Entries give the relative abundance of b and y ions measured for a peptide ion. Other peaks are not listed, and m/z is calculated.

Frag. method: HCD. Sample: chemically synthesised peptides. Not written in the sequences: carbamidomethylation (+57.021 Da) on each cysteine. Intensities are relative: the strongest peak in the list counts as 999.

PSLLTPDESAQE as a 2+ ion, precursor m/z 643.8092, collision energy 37
298.1761 (999) b3
148.0604 (664) y1
185.0921 (614) b2
512.3079 (364) b5
411.2602 (294) b4
276.1190 (280) y2
434.1881 (144) y4
724.3876 (116) b7
940.4622 (106) b9

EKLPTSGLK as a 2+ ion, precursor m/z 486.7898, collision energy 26
602.3508 (999) y6
715.4349 (452) y7
371.2289 (237) b3
258.1448 (76) b2
422.2686 (59) y8(2+)
505.2980 (44) y5
147.1128 (33) y1
404.2504 (29) y4
358.2211 (19) y7(2+)
301.6790 (19) y6(2+)
317.2183 (15) y3
826.4669 (11) b8
569.3293 (9) b5
260.1969 (6) y2
843.5298 (3) y8
713.3828 (2) b7
468.2816 (2) b4

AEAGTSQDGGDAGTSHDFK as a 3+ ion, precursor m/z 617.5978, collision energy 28
825.8531 (999) y17(2+)
430.1932 (867) b5
201.0870 (866) b2
790.3346 (559) y16(2+)
711.3000 (408) y14(2+)
294.1812 (284) y2
791.3682 (255) y7
817.3323 (234) b9
272.1241 (180) b3
667.7840 (169) y13(2+)
761.8239 (162) y15(2+)
546.2413 (124) y11(2+)
1091.4752 (119) y11
603.7547 (118) y12(2+)
862.4053 (98) y8
1206.5022 (90) y12
147.1128 (71) y1
431.7063 (69) y8(2+)
734.3468 (67) y6
329.1456 (63) b4
633.2991 (58) y5
409.2082 (46) y3
977.4323 (38) y9
396.1878 (36) y7(2+)
517.2253 (31) b6
890.3745 (31) y18(2+)
517.7305 (28) y10(2+)
317.1532 (27) y5(2+)

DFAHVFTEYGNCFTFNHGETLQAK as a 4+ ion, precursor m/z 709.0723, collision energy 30
862.3965 (999) y15(2+)
570.2671 (913) b5
623.3148 (890) y11(2+)
947.4258 (827) b8
696.8489 (824) y12(2+)
776.8643 (671) y13(2+)
471.1987 (479) b4
717.3355 (471) b6
746.4043 (385) y7
943.9282 (361) y16(2+)
218.1499 (335) y2
883.4632 (326) y8
818.3832 (318) b7
997.5061 (316) y9
833.8857 (294) y14(2+)
572.7909 (285) y10(2+)
147.1128 (241) y1
1167.5105 (114) b10
721.2957 (110) b12(2+)
629.6212 (105) y16(3+)
1144.5746 (90) y10
346.2085 (89) y3
560.3402 (68) y5
459.2926 (60) y4
442.2352 (57) y8(2+)
518.2453 (54) y13(3+)

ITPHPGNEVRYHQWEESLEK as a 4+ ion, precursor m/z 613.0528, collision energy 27
745.6908 (999) y18(3+)
667.6536 (901) y16(3+)
1000.9767 (859) y16(2+)
215.1390 (410) b2
713.3398 (289) y17(3+)
535.2670 (278) y12(3+)
147.1128 (136) y1
701.3547 (118) b12(2+)
779.3734 (117) y19(3+)
734.3567 (103) y6
920.4360 (86) y7
765.3840 (70) b13(2+)
605.3141 (62) y5
524.7509 (56) y8(2+)
952.4503 (56) y15(2+)
846.4105 (53) b8
802.3968 (45) y12(2+)
449.2507 (37) b4
635.3026 (37) y15(3+)
476.2715 (35) y4
593.2804 (35) y9(2+)
510.5918 (27) b13(3+)

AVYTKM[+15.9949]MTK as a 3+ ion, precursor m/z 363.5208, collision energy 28
459.7248 (999) y7(2+)
526.2364 (985) y4
654.3314 (887) y5
755.3790 (873) y6
378.1931 (778) y6(2+)
171.1128 (563) b2
147.1128 (537) y1
327.6693 (302) y5(2+)
248.1605 (154) y2

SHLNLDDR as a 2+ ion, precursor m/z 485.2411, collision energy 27
225.0982 (999) b2
745.3839 (771) y6
290.1459 (461) y2
632.2998 (400) y5
441.7250 (306) y7(2+)
338.1823 (288) b3
680.3362 (153) b6
175.1190 (132) y1
518.2569 (65) y4
452.2252 (55) b4
405.1729 (47) y3
565.3093 (33) b5
795.3632 (28) b7
882.4428 (2) y7

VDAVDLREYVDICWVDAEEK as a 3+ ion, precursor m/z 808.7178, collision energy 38
215.1026 (999) b2
286.1397 (672) b3
1275.6216 (655) b11
591.2620 (645) y5
147.1128 (636) y1
690.3304 (526) y6
1061.5262 (518) b9
476.2351 (505) y4
276.1554 (408) y2
876.4098 (359) y7
1036.4404 (190) y8
405.1980 (154) y3
1160.5946 (80) b10
898.4629 (71) b8
203.1026 (67) y3(2+)
769.4203 (66) b7
531.2667 (63) b9(2+)

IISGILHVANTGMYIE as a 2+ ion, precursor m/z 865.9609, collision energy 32
1307.7140 (999) b13
261.1445 (778) y2
1176.6736 (588) b12
833.5244 (486) b8
1470.7773 (415) b14
734.4559 (370) b7
227.1754 (258) b2
588.8404 (254) b12(2+)
148.0604 (254) y1
904.5615 (240) b9
371.2289 (163) b4
1018.6044 (144) b10
1119.6521 (109) b11
484.3130 (94) b5
792.4343 (83) b15(2+)
1504.7465 (71) y14
424.2078 (66) y3
314.2074 (54) b3
654.3607 (45) b13(2+)
597.3970 (35) b6
560.3297 (32) b11(2+)
509.8058 (18) b10(2+)
1417.7144 (17) y13

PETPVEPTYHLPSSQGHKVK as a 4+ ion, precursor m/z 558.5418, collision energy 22
669.0215 (999) y18(3+)
635.3390 (979) y17(3+)
526.9511 (714) y14(3+)
227.1026 (460) b2
328.1503 (401) b3
789.9230 (396) y14(2+)
484.2696 (261) y9(2+)
653.3141 (219) b6
540.8116 (147) y10(2+)
609.3411 (144) y11(2+)
524.2715 (141) b5
576.2720 (110) b10(2+)
695.6848 (93) b19(3+)
632.8140 (79) b11(2+)
854.4443 (73) y15(2+)
568.3566 (62) y5
406.5632 (60) y11(3+)
690.8727 (60) y12(2+)
967.5320 (59) y9
460.9176 (48) y12(3+)
147.1128 (47) y1
903.9785 (41) y16(2+)
662.6620 (38) b18(3+)
712.0358 (38) y19(3+)
741.3966 (28) y13(2+)
511.3351 (23) y4
246.1812 (23) y2
374.2762 (19) y3
392.2272 (17) y7(2+)